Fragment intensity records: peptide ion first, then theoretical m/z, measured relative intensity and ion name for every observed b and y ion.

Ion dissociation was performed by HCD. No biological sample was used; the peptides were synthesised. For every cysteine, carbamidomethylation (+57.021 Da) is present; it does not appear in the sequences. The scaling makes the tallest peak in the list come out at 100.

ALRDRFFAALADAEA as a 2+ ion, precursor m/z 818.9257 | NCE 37
674.362 <100%>(b12(2+)) 783.407 <20%>(y14(2+)) 524.788 <14%>(b9(2+)) 456.257 <13%>(b4) 581.330 <11%>(b10(2+)) 774.402 <11%>(b14(2+))
616.849 <9%>(b11(2+)) 185.128 <7%>(b2) 709.881 <7%>(b13(2+)) 489.269 <6%>(b8(2+)) 341.230 <4%>(b3) 1181.595 <4%>(y11)
612.358 <3%>(b5) 219.098 <2%>(y2) 453.751 <2%>(b7(2+)) 1048.569 <2%>(b9) 1296.622 <1%>(y12)

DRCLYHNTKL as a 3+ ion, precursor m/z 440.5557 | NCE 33
480.211 <100%>(b7(2+)) 708.313 <84%>(b5) 423.190 <68%>(b6(2+)) 545.250 <65%>(b4) 132.102 <64%>(y1) 432.166 <57%>(b3)
530.735 <42%>(b8(2+)) 845.372 <22%>(b6) 475.287 <20%>(y4) 260.197 <18%>(y2) 594.783 <18%>(b9(2+)) 612.346 <17%>(y5)
306.677 <14%>(y5(2+)) 272.135 <12%>(b2) 959.415 <7%>(b7) 361.245 <6%>(y3) 388.208 <3%>(y6(2+)) 775.410 <3%>(y6)
216.587 <2%>(b3(2+)) 1060.463 <2%>(b8) 354.660 <1%>(b5(2+)) 524.766 <1%>(y8(2+)) 602.816 <1%>(y9(2+))

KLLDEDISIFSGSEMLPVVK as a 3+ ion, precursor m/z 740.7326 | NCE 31
442.302 <100%>(y4) 1027.567 <47%>(b9) 914.483 <39%>(b8) 1046.555 <35%>(y10) 959.523 <33%>(y9) 686.427 <26%>(y6)
555.386 <19%>(y5) 246.181 <18%>(y2) 714.367 <16%>(b6) 827.451 <16%>(b7) 902.502 <16%>(y8) 147.113 <15%>(y1)
815.470 <15%>(y7) 1193.623 <12%>(y11) 1174.635 <9%>(b10) 599.340 <6%>(b5) 457.745 <5%>(b8(2+)) 173.128 <4%>(y3(2+))
470.297 <4%>(b4) 355.270 <3%>(b3) 631.337 <3%>(b11(2+)) 345.250 <2%>(y3) 597.315 <2%>(y11(2+)) 1318.689 <2%>(b12)
1534.764 <2%>(b14) 242.186 <1%>(b2)

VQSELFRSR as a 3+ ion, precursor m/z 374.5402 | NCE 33
447.743 <100%>(y7(2+)) 511.773 <58%>(y8(2+)) 175.119 <49%>(y1) 339.706 <33%>(y5(2+)) 262.151 <15%>(y2) 404.227 <7%>(y6(2+))
565.320 <7%>(y4) 228.134 <6%>(b2) 678.405 <5%>(y5) 894.479 <3%>(y7)

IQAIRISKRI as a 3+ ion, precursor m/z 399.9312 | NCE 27
542.851 <100%>(y9(2+)) 478.822 <83%>(y8(2+)) 242.150 <5%>(b2) 443.303 <4%>(y7(2+)) 533.846 <3%>(b9(2+)) 386.761 <2%>(y6(2+))
132.102 <1%>(y1) 503.330 <1%>(y4) 616.414 <1%>(y5)

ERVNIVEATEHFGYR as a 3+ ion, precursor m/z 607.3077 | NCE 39
612.346 <100%>(b5) 542.272 <99%>(y4) 499.262 <84%>(b4) 679.331 <68%>(y5) 840.457 <50%>(b7) 395.204 <48%>(y3)
175.119 <46%>(y1) 711.415 <39%>(b6) 340.169 <32%>(y5(2+)) 808.374 <27%>(y6) 909.421 <24%>(y7) 980.458 <23%>(y8)
1109.501 <22%>(y9) 1141.585 <18%>(b10) 911.495 <14%>(b8) 286.151 <9%>(b2) 338.182 <7%>(y2) 1012.542 <6%>(b9)
356.211 <5%>(b6(2+)) 455.214 <5%>(y7(2+)) 1208.569 <5%>(y10) 306.677 <4%>(b5(2+)) 385.219 <4%>(b3) 490.733 <4%>(y8(2+))
250.135 <3%>(b4(2+)) 420.732 <3%>(b7(2+)) 404.690 <2%>(y6(2+)) 639.826 <2%>(b11(2+)) 555.254 <1%>(y9(2+)) 604.788 <1%>(y10(2+))

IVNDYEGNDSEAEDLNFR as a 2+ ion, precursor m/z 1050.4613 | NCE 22
1366.587 <100%>(y12) 944.385 <76%>(y16(2+)) 1495.630 <54%>(y13) 864.421 <50%>(y7) 436.230 <46%>(y3) 664.341 <46%>(y5)
1080.496 <42%>(y9) 734.336 <36%>(b6) 1195.523 <35%>(y10) 442.230 <32%>(b4) 793.384 <32%>(y6) 322.187 <26%>(y2)
549.314 <26%>(y4) 605.293 <25%>(b5) 993.464 <22%>(y8) 213.160 <20%>(b2) 1309.566 <20%>(y11) 1020.427 <18%>(b9)
1658.693 <18%>(y14) 327.203 <16%>(b3) 175.119 <15%>(y1) 829.850 <14%>(y14(2+)) 993.919 <13%>(y17(2+)) 1773.720 <13%>(y15)
1236.501 <12%>(b11) 905.400 <10%>(b8) 1436.581 <10%>(b13) 1887.763 <10%>(y16) 1307.539 <9%>(b12) 791.357 <8%>(b7)
1664.692 <8%>(b15) 1551.608 <7%>(b14) 887.364 <6%>(y15(2+)) 1107.459 <5%>(b10) 1778.735 <4%>(b16) 748.318 <3%>(y13(2+))
1925.804 <3%>(b17)

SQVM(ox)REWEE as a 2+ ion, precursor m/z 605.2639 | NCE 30
216.098 <100%>(b2) 994.430 <56%>(y7) 933.425 <40%>(b7) 148.060 <29%>(y1) 747.345 <29%>(b6) 895.361 <29%>(y6)
748.326 <23%>(y5) 1062.467 <17%>(b8) 315.166 <14%>(b3) 531.737 <14%>(b8(2+)) 277.103 <13%>(y2) 467.216 <12%>(b7(2+))
618.303 <7%>(b5) 374.176 <5%>(b6(2+)) 463.182 <5%>(y3)